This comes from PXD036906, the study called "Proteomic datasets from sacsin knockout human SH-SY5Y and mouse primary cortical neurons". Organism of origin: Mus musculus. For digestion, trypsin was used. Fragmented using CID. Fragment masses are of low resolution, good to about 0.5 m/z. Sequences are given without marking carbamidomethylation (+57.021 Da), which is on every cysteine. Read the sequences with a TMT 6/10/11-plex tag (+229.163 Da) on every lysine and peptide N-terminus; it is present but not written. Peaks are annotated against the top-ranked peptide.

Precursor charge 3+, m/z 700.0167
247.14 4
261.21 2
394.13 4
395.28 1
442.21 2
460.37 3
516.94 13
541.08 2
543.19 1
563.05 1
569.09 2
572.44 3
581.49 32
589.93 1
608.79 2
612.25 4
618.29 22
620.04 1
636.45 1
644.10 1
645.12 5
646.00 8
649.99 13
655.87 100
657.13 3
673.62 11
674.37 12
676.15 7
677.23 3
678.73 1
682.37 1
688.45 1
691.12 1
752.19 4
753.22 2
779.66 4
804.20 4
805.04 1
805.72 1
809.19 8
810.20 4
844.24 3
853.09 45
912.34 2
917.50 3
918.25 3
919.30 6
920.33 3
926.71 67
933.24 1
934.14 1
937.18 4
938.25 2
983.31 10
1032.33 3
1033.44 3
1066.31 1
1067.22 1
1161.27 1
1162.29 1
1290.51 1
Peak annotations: 247.14 [y2 +LD], 394.13 [y3 +F], 752.19 [y6 +PNF], 809.19 [y7 +G], 937.18 [y8 +Q], 1066.31 [y9 +E], 804.20 [b5], 919.30 [b6 +D], 1032.33 [b7 +L], 516.94 [b7(2+)], 581.49 [b8(2+) +E], 645.12 [b9(2+) +Q], 673.62 [b10(2+) +G], 853.09 [b13(2+) +PNF], 926.71 [b14(2+) +F], 983.31 [b15(2+) +L], 917.50 [b14-H2O(2+)], 395.28 [y3 iso1], 753.22 [y6 iso1], 805.04 [b5 iso1], 810.20 [y7 iso1], 920.33 [b6 iso1], 938.25 [y8 iso1], 1067.22 [y9 iso1]
Top hit: VLTCTDLEQGPNFFLD (confidence 90%)
Modified residues: only the fixed ones
Precursor error: -0.4 ppm
Matched intensity: 52%
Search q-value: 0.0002
Source protein: CYFIP-related Rac1 interactor B (Cyrib, Q921M7)
Protein positions: 7-22
Species: Mus musculus
Cleavage: one end was not made by the enzyme